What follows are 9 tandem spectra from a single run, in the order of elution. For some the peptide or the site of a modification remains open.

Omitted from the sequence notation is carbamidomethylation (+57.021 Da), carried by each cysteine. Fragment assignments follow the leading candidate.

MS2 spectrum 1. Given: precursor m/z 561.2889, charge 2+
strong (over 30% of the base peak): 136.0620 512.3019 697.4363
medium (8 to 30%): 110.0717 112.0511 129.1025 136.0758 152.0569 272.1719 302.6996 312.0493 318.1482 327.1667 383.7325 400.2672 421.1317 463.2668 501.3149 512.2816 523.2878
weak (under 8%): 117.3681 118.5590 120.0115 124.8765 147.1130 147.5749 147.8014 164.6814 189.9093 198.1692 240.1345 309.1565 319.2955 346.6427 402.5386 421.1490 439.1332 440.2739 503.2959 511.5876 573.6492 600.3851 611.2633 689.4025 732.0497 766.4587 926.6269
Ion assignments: [(240.1345, "b3-H2O"), (272.1719, "y2"), (327.1667, "b4-H3PO4"), (383.7325, "y7-H3PO4++"), (400.2672, "y3"), (440.2739, "y8-H3PO4++"), (501.3149, "y4"), (512.3019, "precursor-H3PO4++"), (523.2878, "b6-H3PO4"), (600.3851, "y5"), (697.4363, "y6"), (766.4587, "y7-H3PO4")]
Peptide matches: {"GSLS[Phospho]PVTKPR": "99%"}
Precursor error: -0.8 ppm; Protein's organism: Homo sapiens

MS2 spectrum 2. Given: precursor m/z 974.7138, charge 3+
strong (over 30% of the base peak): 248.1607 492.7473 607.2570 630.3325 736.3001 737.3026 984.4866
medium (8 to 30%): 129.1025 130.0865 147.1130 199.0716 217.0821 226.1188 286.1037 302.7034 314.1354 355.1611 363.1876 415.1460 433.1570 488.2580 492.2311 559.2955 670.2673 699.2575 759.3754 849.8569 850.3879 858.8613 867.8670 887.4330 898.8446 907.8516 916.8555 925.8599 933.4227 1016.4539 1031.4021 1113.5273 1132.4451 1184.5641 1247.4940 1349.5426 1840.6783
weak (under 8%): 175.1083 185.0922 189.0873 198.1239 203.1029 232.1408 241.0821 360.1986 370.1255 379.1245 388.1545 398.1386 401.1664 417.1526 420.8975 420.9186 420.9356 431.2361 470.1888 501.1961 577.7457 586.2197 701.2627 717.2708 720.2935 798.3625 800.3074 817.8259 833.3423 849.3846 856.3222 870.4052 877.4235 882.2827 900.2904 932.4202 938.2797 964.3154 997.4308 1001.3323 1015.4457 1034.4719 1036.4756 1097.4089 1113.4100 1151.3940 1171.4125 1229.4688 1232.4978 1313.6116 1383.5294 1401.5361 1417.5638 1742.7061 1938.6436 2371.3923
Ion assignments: [(175.1083, "a2"), (185.0922, "b2-H2O"), (203.1029, "b2"), (232.1408, "y2"), (314.1354, "b3-H2O"), (355.1611, "int(EPQ)"), (360.1986, "y3"), (401.1664, "b4-H2O"), (431.2361, "y4"), (470.1888, "int(PDQE)"), (488.2580, "y5"), (492.7473, "y10++"), (559.2955, "y6"), (630.3325, "y7"), (670.2673, "int(PDQEAE)"), (759.3754, "y8"), (856.3222, "b16-H3PO4++"), (870.4052, "y9-NH3"), (887.4330, "y9"), (984.4866, "y10"), (1113.5273, "y11"), (1171.4125, "b11-H3PO4"), (1184.5641, "y12"), (1313.6116, "y13"), (1840.6783, "b17-H3PO4"), (1938.6436, "b17")]
Peptide matches: {"TTESGSDS[Phospho]ES[Phospho]KPDQEAEPQEAAGAQGR": "15%", "TTES[Phospho]GSDS[Phospho]ESKPDQEAEPQEAAGAQGR": "15%", "TTESGS[Phospho]DSES[Phospho]KPDQEAEPQEAAGAQGR": "15%", "TTES[Phospho]GS[Phospho]DSESKPDQEAEPQEAAGAQGR": "15%"}

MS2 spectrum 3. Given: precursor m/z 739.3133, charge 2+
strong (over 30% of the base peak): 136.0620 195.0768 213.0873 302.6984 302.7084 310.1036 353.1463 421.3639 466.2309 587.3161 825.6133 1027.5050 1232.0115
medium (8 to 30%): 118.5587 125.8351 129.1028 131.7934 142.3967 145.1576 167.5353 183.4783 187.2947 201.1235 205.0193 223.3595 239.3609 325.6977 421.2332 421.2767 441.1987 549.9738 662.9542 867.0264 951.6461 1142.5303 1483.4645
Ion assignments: [(353.1463, "b4-H3PO4"), (441.1987, "int(DPDL)"), (587.3161, "y5"), (1027.5050, "y9"), (1142.5303, "y10")]
Peptide matches: {"AS[Phospho]PDPDLDPDLSR": "90%"}
Precursor error: -0.9 ppm; Protein's organism: Homo sapiens

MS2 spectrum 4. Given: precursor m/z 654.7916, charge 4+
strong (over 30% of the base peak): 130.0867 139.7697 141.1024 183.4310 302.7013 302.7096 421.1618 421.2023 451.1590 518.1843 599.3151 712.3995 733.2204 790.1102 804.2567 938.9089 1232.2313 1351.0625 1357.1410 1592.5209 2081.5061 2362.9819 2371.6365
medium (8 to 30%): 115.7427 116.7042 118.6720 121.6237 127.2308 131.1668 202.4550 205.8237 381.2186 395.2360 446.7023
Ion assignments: [(130.0867, "y1-NH3"), (451.1590, "b8++"), (599.3151, "y5"), (712.3995, "y6"), (733.2204, "b6"), (804.2567, "b7")]
Peptide matches: {"DTHS[Phospho]PDAPAASGTSESEALISHLDK": "55%"}

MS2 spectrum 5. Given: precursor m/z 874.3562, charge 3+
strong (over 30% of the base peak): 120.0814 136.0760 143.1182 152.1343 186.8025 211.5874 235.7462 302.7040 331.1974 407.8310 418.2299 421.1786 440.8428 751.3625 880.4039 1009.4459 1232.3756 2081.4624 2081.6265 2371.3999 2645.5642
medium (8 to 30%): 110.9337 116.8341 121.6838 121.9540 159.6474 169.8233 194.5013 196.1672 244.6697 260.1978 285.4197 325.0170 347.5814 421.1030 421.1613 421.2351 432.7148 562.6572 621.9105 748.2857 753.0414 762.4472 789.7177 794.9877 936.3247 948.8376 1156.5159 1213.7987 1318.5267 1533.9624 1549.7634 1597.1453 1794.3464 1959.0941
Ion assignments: [(120.0814, "imm F"), (331.1974, "y3"), (418.2299, "y4"), (751.3625, "y7"), (880.4039, "y8"), (1009.4459, "y9"), (1156.5159, "y10")]
Peptide matches: {"S[Phospho]SASHASDPTTDDIFEEGFESPSK": "30%", "SSASHAS[Phospho]DPTTDDIFEEGFESPSK": "25%", "SS[Phospho]ASHASDPTTDDIFEEGFESPSK": "10%", "SSAS[Phospho]HASDPTTDDIFEEGFESPSK": "10%"}
Protein's organism: Homo sapiens

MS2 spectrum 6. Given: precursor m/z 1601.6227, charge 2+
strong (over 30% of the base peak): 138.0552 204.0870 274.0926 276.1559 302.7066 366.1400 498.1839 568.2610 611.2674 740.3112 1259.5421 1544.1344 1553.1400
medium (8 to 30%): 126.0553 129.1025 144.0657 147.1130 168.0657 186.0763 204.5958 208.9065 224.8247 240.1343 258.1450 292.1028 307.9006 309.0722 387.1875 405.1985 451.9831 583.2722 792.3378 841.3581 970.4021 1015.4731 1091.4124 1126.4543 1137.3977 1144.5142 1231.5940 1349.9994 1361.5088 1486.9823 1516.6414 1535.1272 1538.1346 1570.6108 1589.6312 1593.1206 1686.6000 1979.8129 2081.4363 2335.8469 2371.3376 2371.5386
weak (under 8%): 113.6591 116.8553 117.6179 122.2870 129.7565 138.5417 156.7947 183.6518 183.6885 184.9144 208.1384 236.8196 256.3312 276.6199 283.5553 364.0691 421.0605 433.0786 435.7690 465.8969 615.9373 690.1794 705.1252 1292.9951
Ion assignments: [(129.1025, "y1-H2O"), (147.1130, "y1"), (240.1343, "a3"), (258.1450, "y2-H2O"), (276.1559, "y2"), (387.1875, "y3-H2O"), (405.1985, "y3"), (498.1839, "b5"), (568.2610, "y4"), (583.2722, "a6"), (611.2674, "b6"), (740.3112, "b7"), (841.3581, "y7"), (970.4021, "y8"), (1015.4731, "b9"), (1126.4543, "y10-H3PO4"), (1137.3977, "y9"), (1144.5142, "b10"), (1259.5421, "b11"), (1516.6414, "b14"), (1593.1206, "precursor-NH3++"), (1686.6000, "y14")]
Peptide matches: {"[Gln->pyro-Glu]-QGVDDIEKFEDEGAGFEESS[Phospho]ETGDYEEK": "90%", "[Gln->pyro-Glu]-QGVDDIEKFEDEGAGFEES[Phospho]SETGDYEEK": "5%"}
Precursor error: -1.2 ppm; Protein's organism: Homo sapiens

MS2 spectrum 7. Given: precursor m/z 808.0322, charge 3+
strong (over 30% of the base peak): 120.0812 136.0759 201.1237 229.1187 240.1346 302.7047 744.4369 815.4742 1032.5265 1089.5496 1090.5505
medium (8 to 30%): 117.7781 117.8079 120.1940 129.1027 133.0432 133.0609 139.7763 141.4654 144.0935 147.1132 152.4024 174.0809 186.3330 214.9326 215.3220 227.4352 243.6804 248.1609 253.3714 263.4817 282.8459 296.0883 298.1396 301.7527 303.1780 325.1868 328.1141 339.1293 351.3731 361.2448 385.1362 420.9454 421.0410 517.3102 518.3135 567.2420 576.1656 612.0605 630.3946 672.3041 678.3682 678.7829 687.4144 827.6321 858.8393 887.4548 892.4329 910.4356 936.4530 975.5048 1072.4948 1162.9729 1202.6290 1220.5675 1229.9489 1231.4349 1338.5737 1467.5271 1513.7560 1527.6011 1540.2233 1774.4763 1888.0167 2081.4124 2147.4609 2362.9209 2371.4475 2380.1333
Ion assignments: [(120.0812, "imm F"), (129.1027, "y1-H2O"), (147.1132, "y1"), (201.1237, "a2"), (229.1187, "b2"), (248.1609, "y2"), (298.1396, "b3-H2O"), (361.2448, "y3"), (678.3682, "y6"), (887.4548, "b8-H2O"), (936.4530, "y8")]
Peptide matches: {"VESVFETLVEDS[Phospho]AEEESTLTK": "35%", "VES[Phospho]VFETLVEDSAEEESTLTK": "35%", "VESVFET[Phospho]LVEDSAEEESTLTK": "20%"}
Protein's organism: Homo sapiens
Likely co-fragmented peptide: EKPDDPLNYFLGGCAGGLTLGAR (3+), giving y3 303.1780, y5 517.3102, y6 630.3946, y7 687.4144, y8 744.4369, y9 815.4742, y10 975.5048, y11 1032.5265, b9 1072.4948, y12 1089.5496, y13 1202.6290

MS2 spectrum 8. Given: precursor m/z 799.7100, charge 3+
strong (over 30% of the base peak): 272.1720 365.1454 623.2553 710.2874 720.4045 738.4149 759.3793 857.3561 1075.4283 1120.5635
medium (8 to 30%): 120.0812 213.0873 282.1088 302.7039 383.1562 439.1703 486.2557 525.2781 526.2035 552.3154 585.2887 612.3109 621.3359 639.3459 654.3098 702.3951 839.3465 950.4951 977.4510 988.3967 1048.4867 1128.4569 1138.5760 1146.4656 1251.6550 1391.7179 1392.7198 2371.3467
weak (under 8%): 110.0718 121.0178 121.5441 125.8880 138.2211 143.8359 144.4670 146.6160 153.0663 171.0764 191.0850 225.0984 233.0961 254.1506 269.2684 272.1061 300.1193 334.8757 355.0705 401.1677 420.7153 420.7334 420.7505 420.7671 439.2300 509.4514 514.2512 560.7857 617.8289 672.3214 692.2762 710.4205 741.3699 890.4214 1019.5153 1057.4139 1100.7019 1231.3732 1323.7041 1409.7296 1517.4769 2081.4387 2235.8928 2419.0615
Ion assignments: [(110.0718, "imm H"), (120.0812, "imm F"), (213.0873, "int(PD)"), (225.0984, "b2"), (272.1720, "y2"), (282.1088, "int(PDS-H2O)"), (300.1193, "int(PDS)"), (401.1677, "int(PDST)"), (439.1703, "y3"), (439.2300, "b4"), (514.2512, "int(PDSTL)"), (525.2781, "y5-H3PO4"), (526.2035, "y4"), (552.3154, "b5"), (560.7857, "b11-H2O++"), (585.2887, "int(PDSTLA)"), (612.3109, "y6-H3PO4"), (621.3359, "b6-H2O"), (623.2553, "y5"), (639.3459, "b6"), (692.2762, "y6-H2O"), (710.2874, "y6"), (710.4205, "a7"), (720.4045, "b7-H2O"), (738.4149, "b7"), (759.3793, "y7-H3PO4"), (839.3465, "y7-H2O"), (857.3561, "y7"), (890.4214, "y8-H3PO4"), (950.4951, "b9"), (977.4510, "y9-H3PO4"), (988.3967, "y8"), (1019.5153, "b10-H2O"), (1048.4867, "y10-H3PO4"), (1057.4139, "y9-H2O"), (1075.4283, "y9"), (1120.5635, "b11-H2O"), (1128.4569, "y10-H2O"), (1138.5760, "b11"), (1146.4656, "y10"), (1251.6550, "b12"), (1391.7179, "b14-H2O"), (1392.7198, "b14-H2O isotope"), (1409.7296, "b14")]
Peptide matches: {"HSTLLSVPDSTLASMFSPSS[Phospho]PR": "98%"}
Precursor error: -0.1 ppm; Protein's organism: Homo sapiens

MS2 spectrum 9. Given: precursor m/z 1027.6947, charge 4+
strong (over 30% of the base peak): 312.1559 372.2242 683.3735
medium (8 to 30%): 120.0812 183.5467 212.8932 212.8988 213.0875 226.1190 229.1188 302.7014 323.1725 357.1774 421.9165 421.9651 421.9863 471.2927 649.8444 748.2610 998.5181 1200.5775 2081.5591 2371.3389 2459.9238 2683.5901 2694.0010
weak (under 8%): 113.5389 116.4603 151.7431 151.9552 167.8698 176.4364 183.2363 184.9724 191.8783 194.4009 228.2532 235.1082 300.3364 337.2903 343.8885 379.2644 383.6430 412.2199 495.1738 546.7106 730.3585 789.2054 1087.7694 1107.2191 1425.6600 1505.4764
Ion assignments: [(120.0812, "imm F"), (229.1188, "b2"), (312.1559, "int(VPD)"), (357.1774, "b3"), (372.2242, "y3"), (471.2927, "y4"), (683.3735, "y6"), (730.3585, "b13++"), (998.5181, "y9"), (1200.5775, "y11")]
Peptide matches: {"VEQPVPDHSELVEDSS[Phospho]PDS[Phospho]EPVDLFSDDSIPDVPQK": "20%", "VEQPVPDHSELVEDS[Phospho]S[Phospho]PDSEPVDLFSDDSIPDVPQK": "15%", "VEQPVPDHS[Phospho]ELVEDSS[Phospho]PDSEPVDLFSDDSIPDVPQK": "10%"}

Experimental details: Taxonomy: Homo sapiens. Digestion of the proteins employed trypsin. Which instrument and fragmentation? Q Exactive HF and HCD.